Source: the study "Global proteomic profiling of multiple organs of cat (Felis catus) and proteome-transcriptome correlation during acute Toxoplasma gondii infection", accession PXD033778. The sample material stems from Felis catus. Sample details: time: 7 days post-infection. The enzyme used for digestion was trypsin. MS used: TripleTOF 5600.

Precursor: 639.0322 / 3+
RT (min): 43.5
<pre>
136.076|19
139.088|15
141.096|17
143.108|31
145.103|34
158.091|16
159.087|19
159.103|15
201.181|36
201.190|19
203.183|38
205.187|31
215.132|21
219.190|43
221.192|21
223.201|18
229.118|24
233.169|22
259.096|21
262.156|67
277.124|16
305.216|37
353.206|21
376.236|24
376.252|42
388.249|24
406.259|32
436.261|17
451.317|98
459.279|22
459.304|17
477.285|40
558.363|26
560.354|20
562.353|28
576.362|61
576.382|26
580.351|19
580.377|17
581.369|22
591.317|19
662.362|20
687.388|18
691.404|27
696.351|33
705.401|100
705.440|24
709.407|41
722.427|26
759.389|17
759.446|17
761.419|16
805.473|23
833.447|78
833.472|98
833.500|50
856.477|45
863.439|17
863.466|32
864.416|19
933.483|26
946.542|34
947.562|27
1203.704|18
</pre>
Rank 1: [iTRAQ8plex]-ATVEQLLFEEK[iTRAQ8plex] (confidence 0.99)
Modified residues: an iTRAQ 8-plex tag on the N-terminus and an iTRAQ 8-plex tag on K11
Molecular formula: C73[13C]14H143N19[15N]2O26
Precursor mass error: -9.2 ppm
Share of listed intensity explained: 36%
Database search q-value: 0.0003
Protein's organism: Felis catus
Residues whose order the peaks leave open: T2-V3
Annotated peaks: 451.317 y1; 580.351 y2; 709.407 y3; 856.477 y4; 376.252 b1; 576.362 b3; 705.401 b4; 833.472 b5; 946.542 b6; 562.353 y2-H2O; 691.404 y3-H2O; 761.419 y10-H2O 2+; 459.279 b2-H2O; 558.363 b3-H2O; 687.388 b4-H2O; 805.473 a5